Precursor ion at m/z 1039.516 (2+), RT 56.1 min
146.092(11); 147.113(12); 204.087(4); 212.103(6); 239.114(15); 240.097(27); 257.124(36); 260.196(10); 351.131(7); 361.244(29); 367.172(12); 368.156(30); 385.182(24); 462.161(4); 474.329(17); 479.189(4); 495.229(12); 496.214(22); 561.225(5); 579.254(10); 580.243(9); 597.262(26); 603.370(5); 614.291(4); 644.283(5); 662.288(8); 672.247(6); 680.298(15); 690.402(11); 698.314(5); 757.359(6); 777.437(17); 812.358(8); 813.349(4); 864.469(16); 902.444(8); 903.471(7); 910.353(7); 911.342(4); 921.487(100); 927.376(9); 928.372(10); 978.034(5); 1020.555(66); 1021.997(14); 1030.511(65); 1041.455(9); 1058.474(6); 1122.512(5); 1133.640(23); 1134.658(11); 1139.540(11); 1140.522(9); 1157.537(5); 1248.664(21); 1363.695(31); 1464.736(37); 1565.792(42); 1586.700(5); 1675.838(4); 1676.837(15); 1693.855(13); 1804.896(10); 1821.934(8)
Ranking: {"QQQQTTDDIVGSSSEITLK": 0.99}
Elemental formula: C85H144N24O36
Calculated mass: 2077.0175 Da
Explained intensity: 84%
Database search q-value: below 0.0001
Measured neutral mass: 2077.017 Da
Residues whose order the peaks leave open: none
Explained peaks:
146.092(11) "none"; 147.113(12) "y_1"; 204.087(4) "none"; 212.103(6) "none"; 239.114(15) "b_2-H2O"; 240.097(27) "b_2-NH3"; 257.124(36) "b_2"; 260.196(10) "y_2"; 351.131(7) "none"; 361.244(29) "y_3"; 367.172(12) "b_3-H2O"; 368.156(30) "b_3-NH3"; 385.182(24) "b_3"; 462.161(4) "none"; 474.329(17) "y_4"; 479.189(4) "none"; 495.229(12) "b_4-H2O"; 496.214(22) "b_4-NH3"; 561.225(5) "none"; 579.254(10) "none"; 580.243(9) "none"; 597.262(26) "b_5-NH3"; 603.370(5) "y_5"; 614.291(4) "b_5"; 644.283(5) "none"; 662.288(8) "none"; 672.247(6) "none"; 680.298(15) "none"; 690.402(11) "y_6"; 698.314(5) "b_6-NH3"; 757.359(6) "none"; 777.437(17) "y_7"; 812.358(8) "b_7-H2O"; 813.349(4) "none"; 864.469(16) "y_8"; 902.444(8) "y_17-H2O(2+)"; 903.471(7) "y_9-H2O"; 910.353(7) "none"; 911.342(4) "none"; 921.487(100) "y_9"; 927.376(9) "b_8-H2O"; 928.372(10) "b_8-NH3"; 978.034(5) "none"; 1020.555(66) "y_10"; 1021.997(14) "none"; 1030.511(65) "p-H2O(2+)"; 1041.455(9) "b_9-NH3"; 1058.474(6) "b_9"; 1122.512(5) "none"; 1133.640(23) "y_11"; 1134.658(11) "none"; 1139.540(11) "b_10-H2O"; 1140.522(9) "b_10-NH3"; 1157.537(5) "b_10"; 1248.664(21) "y_12"; 1363.695(31) "y_13"; 1464.736(37) "y_14"; 1565.792(42) "y_15"; 1586.700(5) "b_15-H2O"; 1675.838(4) "y_16-H2O"; 1676.837(15) "y_16-NH3"; 1693.855(13) "y_16"; 1804.896(10) "y_17-NH3"; 1821.934(8) "none"

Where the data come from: The sample material stems from Nasonia vitripennis. Digestion was done with trypsin. Acquisition was done on Q Exactive HF.